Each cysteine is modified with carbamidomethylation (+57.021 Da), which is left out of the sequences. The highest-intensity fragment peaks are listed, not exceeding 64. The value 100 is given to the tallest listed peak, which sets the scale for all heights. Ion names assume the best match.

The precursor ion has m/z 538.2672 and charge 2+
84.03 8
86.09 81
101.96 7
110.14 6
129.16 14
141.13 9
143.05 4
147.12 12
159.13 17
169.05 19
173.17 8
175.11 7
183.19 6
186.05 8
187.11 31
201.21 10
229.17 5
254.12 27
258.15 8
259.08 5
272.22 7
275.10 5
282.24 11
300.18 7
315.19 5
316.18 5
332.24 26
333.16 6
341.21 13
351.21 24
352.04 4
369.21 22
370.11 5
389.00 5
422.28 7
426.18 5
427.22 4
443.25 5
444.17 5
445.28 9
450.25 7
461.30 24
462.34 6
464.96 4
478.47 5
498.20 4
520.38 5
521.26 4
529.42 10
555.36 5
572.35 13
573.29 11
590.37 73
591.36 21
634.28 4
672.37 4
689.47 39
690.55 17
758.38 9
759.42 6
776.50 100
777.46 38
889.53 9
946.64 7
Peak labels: 776.50 [y7] | 86.09 [immonium L/I] | 590.37 [y5] | 689.47 [y6] | 777.46 [y7 M+1] | 187.11 [b2] | 332.24 [y3] | 461.30 [y4] | 369.21 [b4-H2O] | 591.36 [y5 M+1] | 169.05 [b2-H2O] | 690.55 [y6 M+1] | 159.13 [a2] | 129.16 [y1-H2O] | 572.35 [y5-H2O] | 147.12 [y1] | 282.24 [b3-H2O] | 529.42 [p-H2O++] | 445.28 [y8++] | 889.53 [y8] | 758.38 [y7-H2O] | 258.15 [y2-NH3] | 272.22 [a3] | 946.64 [y9] | 300.18 [b3] | 462.34 [y4 M+1] | 444.17 [y4-NH3] | 443.25 [y4-H2O] | 315.19 [y3-NH3] | 275.10 [y2] | 370.11 [b4-H2O M+1] | 672.37 [y6-NH3]
Candidates:
1) EGISVEEGQK 99%
Modifications: none
Chemical formula: C44H74N12O19
Monoisotopic mass: 1074.5193 Da
Matched intensity: 73%
Backbone bonds with an ion: 9 of 9
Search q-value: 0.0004
Order taken from the database: none

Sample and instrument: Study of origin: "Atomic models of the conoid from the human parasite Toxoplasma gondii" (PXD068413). Sample origin: Toxoplasma gondii. The protease used was trypsin. The instrument in this experiment was Orbitrap Eclipse. The fragment scans are low resolution (about ±0.5 m/z).